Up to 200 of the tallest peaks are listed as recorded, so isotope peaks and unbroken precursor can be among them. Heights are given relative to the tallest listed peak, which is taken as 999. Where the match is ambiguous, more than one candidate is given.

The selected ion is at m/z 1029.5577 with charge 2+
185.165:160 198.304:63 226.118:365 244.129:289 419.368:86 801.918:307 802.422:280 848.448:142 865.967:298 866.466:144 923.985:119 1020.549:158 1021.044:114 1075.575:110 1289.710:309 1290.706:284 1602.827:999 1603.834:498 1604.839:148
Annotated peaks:
848.45	y7
1075.58	y9 +NI
1289.71	y11 +TL
1602.83	y14 +PTD
801.92	y14++
865.97	y15++ +K
185.17	a2
1020.55	precursor-H2O++
244.13	DK internal
802.42	y14++ M+1
866.47	y15++ M+1
1021.04	precursor-H2O++ M+1
1290.71	y11 M+1
1603.83	y14 M+1
1604.84	y14 M+2
Plausible peptides:
  VIDKPTDTLNITKEEVSR	0.90
Molecular formula: C88H152N24O32
Error: +0.2 ppm
Explained intensity: 87%
Cleavages seen: 5 of 17
Protein: Titin (Ttn, A2ASS6)
Position in protein: 17227-17244
Protein's organism: Mus musculus

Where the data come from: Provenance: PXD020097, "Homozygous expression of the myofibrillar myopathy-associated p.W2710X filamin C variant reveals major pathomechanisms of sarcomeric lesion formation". Species: Mus musculus. The study examines homozygous knock-in mice carrying the myofibrillar myopathy-associated filamin C p.W2711X truncation to uncover mechanisms of sarcomeric lesion formation. Type I and type II fibers were laser-microdissected from soleus muscle of homozygous and wild-type mice and compared by label-free spectral-counting proteomics. Laser microdissection of type I and II soleus fiber sarcoplasm; formic acid lysis, reduction/alkylation, tryptic digestion; ~200 ng peptides on UltiMate 3000 nano LC coupled to Q Exactive, label-free DDA; Mascot search, spectral counting. Sample conditions: material: soleus muscle fiber sarcoplasm, laser-microdissected; extract: tryptic digest. Peptides were produced with trypsin as the protease. The mass spectrometer was Q Exactive.